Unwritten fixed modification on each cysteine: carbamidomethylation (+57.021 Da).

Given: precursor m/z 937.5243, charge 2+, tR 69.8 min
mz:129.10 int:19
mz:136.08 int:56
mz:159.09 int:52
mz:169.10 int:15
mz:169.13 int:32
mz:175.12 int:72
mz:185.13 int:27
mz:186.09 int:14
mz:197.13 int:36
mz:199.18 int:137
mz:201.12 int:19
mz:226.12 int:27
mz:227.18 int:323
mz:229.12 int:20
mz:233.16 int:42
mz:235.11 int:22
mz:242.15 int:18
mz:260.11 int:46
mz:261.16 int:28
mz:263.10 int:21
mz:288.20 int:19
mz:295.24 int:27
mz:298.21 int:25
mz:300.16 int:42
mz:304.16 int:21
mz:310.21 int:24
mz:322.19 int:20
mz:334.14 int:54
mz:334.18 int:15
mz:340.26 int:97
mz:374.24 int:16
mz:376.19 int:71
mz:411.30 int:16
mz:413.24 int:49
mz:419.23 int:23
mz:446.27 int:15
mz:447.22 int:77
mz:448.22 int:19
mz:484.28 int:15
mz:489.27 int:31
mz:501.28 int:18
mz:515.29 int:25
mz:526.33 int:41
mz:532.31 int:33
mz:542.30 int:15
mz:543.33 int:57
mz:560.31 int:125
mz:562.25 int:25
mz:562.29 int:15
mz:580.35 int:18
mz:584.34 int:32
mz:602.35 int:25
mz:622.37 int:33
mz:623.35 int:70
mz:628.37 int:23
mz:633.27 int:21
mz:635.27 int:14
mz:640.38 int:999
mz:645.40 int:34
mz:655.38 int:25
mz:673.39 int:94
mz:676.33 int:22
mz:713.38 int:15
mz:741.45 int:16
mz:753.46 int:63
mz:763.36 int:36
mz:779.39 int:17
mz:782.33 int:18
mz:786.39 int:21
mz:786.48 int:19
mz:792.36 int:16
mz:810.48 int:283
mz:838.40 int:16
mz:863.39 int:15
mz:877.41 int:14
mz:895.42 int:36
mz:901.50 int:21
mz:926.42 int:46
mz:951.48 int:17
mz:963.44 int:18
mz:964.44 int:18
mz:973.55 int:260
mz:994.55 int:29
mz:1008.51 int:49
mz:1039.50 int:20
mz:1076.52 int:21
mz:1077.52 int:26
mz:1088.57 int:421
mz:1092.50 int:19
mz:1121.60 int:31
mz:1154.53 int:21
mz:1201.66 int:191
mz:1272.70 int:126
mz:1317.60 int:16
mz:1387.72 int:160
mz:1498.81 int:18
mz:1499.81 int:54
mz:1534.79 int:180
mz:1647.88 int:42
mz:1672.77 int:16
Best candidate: LLIFDAIDYGLPPGTLR
How sure: 0.99
PTMs: none | Elemental formula: C89H140N20O24 | Mass error: -0.5 ppm | Explained intensity: 74% | Backbone bonds with an ion: 14 of 16 | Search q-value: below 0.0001 | Measured neutral mass: 1873.034 Da
Marked peaks: 175.12: y(1)+; 288.20: y(2)+; 446.27: y(4)+; 543.33: y(5)+; 640.38: y(6)+; 753.46: y(7)+; 810.48: y(8)+; 973.55: y(9)+; 1088.57: y(10)+; 1201.66: y(11)+; 1272.70: y(12)+; 1387.72: y(13)+; 1534.79: y(14)+; 1647.88: y(15)+; 227.18: b(2)+; 340.26: b(3)+; 602.35: b(5)+; 673.39: b(6)+; 786.48: b(7)+; 901.50: b(8)+; 1121.60: b(10)+; 622.37: y(6)-H2O+; 623.35: y(6)-NH3+; 584.34: b(5)-H2O+; 655.38: b(6)-H2O+; 199.18: a(2)+; 645.40: a(6)+; 185.13: internal-AI; 201.12: internal-ID-CO; 229.12: internal-ID; 233.16: internal-IF-CO; 235.11: internal-FD-CO; 261.16: internal-IF; 263.10: internal-FD; 300.16: internal-DAI; 334.14: internal-FDA; 334.18: internal-YGL; 374.24: internal-LIF; 376.19: internal-IFD; 447.22: internal-IFDA; 489.27: internal-LIFD; 136.08: Y immonium

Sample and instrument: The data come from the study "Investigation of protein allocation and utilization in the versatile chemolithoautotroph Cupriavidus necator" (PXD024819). Biological source: Cupriavidus necator H16. Sample details: strain: H16 (DSM 428); genome: GCA_000009285.2; material: whole cells; setting: chemostat steady state; medium: minimal medium, ammonium limitation (fructose carbon source); dilution rate: 0.20 per hour. Proteins were subjected to digestion with trypsin. Instrument: Q Exactive HF, HCD.